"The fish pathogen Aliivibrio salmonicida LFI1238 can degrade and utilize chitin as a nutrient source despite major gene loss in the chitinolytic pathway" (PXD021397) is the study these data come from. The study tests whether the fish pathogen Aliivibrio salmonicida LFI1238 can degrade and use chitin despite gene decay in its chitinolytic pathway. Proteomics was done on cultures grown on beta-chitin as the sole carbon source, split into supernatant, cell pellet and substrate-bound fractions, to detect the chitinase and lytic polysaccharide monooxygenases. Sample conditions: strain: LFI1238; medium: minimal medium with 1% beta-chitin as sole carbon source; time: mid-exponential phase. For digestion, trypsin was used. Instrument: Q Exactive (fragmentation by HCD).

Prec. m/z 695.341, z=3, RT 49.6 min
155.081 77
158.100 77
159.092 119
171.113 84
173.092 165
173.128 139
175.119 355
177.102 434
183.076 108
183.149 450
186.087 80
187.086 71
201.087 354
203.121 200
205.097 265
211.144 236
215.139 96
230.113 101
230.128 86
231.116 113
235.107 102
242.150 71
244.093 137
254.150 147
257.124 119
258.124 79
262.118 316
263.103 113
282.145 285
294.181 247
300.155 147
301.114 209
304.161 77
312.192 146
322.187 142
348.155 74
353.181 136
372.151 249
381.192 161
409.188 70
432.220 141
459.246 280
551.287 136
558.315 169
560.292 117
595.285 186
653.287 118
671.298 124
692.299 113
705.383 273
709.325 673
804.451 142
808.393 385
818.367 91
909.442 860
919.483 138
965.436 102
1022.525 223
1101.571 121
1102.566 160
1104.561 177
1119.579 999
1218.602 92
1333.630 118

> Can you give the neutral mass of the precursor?
With 1.00728 as the proton mass, (m/z − 1.00728) × 3 = 2083.001 Da.

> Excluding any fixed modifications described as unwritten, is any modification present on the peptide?
No, nothing to report.

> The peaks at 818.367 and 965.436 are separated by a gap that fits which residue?
Measured gap 147.069 versus residue mass 147.068: a match to phenylalanine (F).

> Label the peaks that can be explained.
175.119	y(1)+
304.161	y(2)+
432.220	y(3)+
595.285	y(4)+
709.325	y(5)+
808.393	y(6)+
909.442	y(7)+
1022.525	y(8)+
1119.579	y(9)+
560.292	y(9)++
201.087	b(2)+
300.155	b(3)+
671.298	b(7)+
818.367	b(8)+
965.436	b(9)+
692.299	y(5)-NH3+
1101.571	y(9)-H2O+
551.287	y(9)-H2O++
183.076	b(2)-H2O+
282.145	b(3)-H2O+
353.181	b(4)-H2O+
653.287	b(7)-H2O+
173.092	a(2)+
171.113	int AV
183.149	int PL-CO
186.087	int GQ
211.144	int PL
215.139	int LT
235.107	int DF-CO
242.150	int AVA
244.093	int QD
257.124	int AGQ
263.103	int DF
294.181	int PLT-H2O
301.114	int GQD
312.192	int PLT
372.151	int AGQD
1102.566	y(9)-H2O+ isotope

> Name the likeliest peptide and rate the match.
EAVAGQDFFPLTVNYQER (99%)